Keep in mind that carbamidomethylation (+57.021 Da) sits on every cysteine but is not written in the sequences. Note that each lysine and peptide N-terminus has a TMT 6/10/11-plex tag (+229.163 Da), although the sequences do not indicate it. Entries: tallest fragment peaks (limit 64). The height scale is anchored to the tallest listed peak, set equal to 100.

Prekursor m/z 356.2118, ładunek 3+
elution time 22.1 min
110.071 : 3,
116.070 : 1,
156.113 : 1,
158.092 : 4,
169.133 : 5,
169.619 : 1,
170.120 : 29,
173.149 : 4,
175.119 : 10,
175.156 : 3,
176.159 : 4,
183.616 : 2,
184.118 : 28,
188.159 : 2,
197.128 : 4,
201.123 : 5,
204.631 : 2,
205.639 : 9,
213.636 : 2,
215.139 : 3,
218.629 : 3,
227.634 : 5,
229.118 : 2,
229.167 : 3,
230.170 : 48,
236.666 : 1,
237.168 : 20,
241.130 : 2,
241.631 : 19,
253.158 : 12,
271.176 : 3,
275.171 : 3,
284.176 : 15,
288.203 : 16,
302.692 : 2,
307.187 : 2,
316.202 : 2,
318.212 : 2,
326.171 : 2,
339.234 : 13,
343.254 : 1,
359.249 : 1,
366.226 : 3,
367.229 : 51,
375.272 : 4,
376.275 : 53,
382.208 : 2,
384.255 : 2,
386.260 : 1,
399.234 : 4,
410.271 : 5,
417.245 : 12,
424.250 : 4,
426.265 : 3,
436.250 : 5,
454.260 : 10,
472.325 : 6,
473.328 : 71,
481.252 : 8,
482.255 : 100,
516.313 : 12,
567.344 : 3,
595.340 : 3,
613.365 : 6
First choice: HSPVEIR
Probability: 99%
Mods: only the fixed ones | Molecular formula: C44[13C]4H80N13[15N]O13 | Theoretical neutral mass: 1065.6134 Da | Explained intensity: 36% | Backbone bonds with an ion: 6 of 6 | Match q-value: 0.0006 | Precursor neutral mass: 1065.614 Da | Order taken from the database: none
Peak identities:
110.071	Imm-H
158.092	y1-NH3
175.119	y1
184.118	b1^2+
218.629	b2-H2O^2+
227.634	b2^2+
230.170	intact tag
271.176	y2-NH3
288.203	y2
307.187	y5^2+
326.171	internal PVE
339.234	a1
367.229	b1
399.234	y3-H2O
417.245	y3
426.265	a2
436.250	b2-H2O
454.260	b2
516.313	y4
613.365	y5

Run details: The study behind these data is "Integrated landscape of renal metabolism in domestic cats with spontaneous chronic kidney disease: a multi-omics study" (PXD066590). Sampled organism(s): Felis catus. The digest was prepared with trypsin. The instrument used was Orbitrap Fusion Lumos.